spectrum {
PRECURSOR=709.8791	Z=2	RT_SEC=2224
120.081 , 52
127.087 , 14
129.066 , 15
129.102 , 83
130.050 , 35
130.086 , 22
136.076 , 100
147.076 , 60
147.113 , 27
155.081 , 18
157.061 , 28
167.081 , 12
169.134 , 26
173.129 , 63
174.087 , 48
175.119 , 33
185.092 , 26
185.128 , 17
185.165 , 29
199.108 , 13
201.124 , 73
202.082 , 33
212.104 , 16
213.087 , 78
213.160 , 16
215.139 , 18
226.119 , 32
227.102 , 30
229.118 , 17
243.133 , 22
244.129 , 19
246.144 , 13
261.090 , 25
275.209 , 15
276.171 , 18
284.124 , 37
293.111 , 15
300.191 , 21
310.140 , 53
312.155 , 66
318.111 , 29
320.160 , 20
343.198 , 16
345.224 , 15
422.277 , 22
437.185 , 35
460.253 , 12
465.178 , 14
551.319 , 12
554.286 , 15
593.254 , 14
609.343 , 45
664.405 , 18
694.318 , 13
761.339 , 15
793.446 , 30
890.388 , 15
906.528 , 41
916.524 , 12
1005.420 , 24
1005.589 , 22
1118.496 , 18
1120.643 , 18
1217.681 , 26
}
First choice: NSPDVLEIEFKK
Confidence: 0.99
Other possibilities: none
Theoretical neutral mass: 1417.7453 Da | Precursor error: -1.2 ppm | Protein: Argininosuccinate synthase (Ass1, P16460) | Taxon: Mus musculus | Observed mass: 1417.744 Da
Peak annotations:
129.102	y(1)-H2O
312.155	PDV internal
120.081	imm(F)
174.087	a(2)
609.343	y(10)++
906.528	y(7)
202.082	b(2)
793.446	y(6)
147.113	y(1)
1217.681	y(10)
422.277	y(3)
130.086	y(1)-NH3
1005.589	y(8)
664.405	y(5)
554.286	PDVLE internal
275.209	y(2)
551.319	y(4)

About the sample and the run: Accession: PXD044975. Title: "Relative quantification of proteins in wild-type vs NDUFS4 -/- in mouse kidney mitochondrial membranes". The sample was obtained from Mus musculus. Protein digestion was performed with trypsin. Tandem mass spectra were obtained on Q Exactive HF by means of HCD fragmentation.